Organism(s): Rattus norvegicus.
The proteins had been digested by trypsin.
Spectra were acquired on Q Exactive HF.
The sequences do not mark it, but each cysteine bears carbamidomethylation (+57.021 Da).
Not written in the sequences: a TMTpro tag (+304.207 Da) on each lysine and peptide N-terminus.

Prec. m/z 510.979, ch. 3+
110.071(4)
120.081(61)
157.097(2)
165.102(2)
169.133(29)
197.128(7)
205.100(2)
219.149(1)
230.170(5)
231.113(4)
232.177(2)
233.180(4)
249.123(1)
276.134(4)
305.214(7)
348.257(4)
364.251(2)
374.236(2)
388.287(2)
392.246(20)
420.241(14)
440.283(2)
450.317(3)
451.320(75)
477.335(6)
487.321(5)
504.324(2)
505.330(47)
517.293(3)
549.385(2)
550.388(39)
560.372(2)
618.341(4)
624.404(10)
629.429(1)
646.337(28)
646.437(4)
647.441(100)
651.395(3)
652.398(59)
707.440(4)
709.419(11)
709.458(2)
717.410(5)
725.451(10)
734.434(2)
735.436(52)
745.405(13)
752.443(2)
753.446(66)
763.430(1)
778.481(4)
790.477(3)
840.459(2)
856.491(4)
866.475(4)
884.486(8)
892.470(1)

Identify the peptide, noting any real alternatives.
SLFTMPVK
Probability correct: 99%

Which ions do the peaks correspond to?
Imm-F at 120.081; int PV-CO at 169.133; int PV at 197.128; int FT-H2O at 231.113; int FT at 249.123; whole tag at 305.214; a1 at 364.251; b1 at 392.246; y1 at 451.320; a2 at 477.335; b2-H2O at 487.321; b2 at 505.330; y2 at 550.388; a3 at 624.404; y3-H2O at 629.429; y3 at 647.441; b3 at 652.398; a4 at 725.451; b4-H2O at 735.436; b4 at 753.446; y4 at 778.481; a5 at 856.491; b5-H2O at 866.475; b5 at 884.486

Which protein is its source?
Cell adhesion molecule 2 (Cadm2, Q1WIM2), residues 105 to 112.

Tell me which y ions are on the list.
y1, y2, y3 and y4.

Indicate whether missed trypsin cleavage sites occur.
Missed cleavages: none.

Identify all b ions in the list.
b1, b2, b3, b4 and b5.